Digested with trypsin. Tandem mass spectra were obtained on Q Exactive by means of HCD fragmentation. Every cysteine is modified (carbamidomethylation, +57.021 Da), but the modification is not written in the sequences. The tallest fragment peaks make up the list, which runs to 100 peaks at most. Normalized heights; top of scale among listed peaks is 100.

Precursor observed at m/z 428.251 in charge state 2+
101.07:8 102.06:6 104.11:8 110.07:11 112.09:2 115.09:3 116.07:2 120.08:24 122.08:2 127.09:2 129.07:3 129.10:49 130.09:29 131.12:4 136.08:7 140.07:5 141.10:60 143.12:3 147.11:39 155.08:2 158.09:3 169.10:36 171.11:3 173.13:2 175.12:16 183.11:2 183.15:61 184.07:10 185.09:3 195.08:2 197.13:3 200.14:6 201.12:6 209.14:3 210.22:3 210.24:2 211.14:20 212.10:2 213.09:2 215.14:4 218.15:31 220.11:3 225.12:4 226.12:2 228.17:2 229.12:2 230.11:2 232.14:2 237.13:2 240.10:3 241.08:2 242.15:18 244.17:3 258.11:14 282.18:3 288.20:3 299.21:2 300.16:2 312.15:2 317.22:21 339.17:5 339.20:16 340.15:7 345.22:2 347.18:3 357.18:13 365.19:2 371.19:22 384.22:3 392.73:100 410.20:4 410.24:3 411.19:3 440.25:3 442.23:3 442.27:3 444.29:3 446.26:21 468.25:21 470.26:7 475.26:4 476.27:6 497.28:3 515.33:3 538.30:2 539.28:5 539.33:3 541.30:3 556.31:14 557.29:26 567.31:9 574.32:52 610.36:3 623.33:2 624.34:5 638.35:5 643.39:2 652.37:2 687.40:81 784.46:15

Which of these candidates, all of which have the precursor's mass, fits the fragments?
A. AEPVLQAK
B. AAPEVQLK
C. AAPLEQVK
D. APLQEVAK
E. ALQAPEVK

(D)
Looking at matched b and y ions, we get 5 for A, 5 for B, 3 for C, 13 for D and 4 for E.

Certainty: 99%
Fragment annotation:
392.73 y7^2+
687.40 y6
183.15 int PL-CO
141.10 a2
574.32 y5
129.10 y1-H2O
147.11 y1
169.10 b2
218.15 y2
130.09 y1-NH3
557.29 y5-NH3
371.19 int LQE
446.26 y4
468.25 int PLQE
317.22 y3
211.14 int PL
242.15 int LQ
339.20 int PLQ
784.46 y7
258.11 int QE
556.31 y5-H2O
357.18 int QEV
567.31 int PLQEV
101.07 Q immonium
470.26 int LQEV
102.06 E immonium
200.14 y2-H2O
201.12 y2-NH3
638.35 b6
539.28 b5
339.17 int QEV-H2O
384.22 y7-NH3^2+
410.24 b4
143.12 int VA-CO
610.36 a6
171.11 int VA
282.18 b3
240.10 int QE-H2O
300.16 int EVA
229.12 int EV
299.21 y3-H2O
230.11 int QE-CO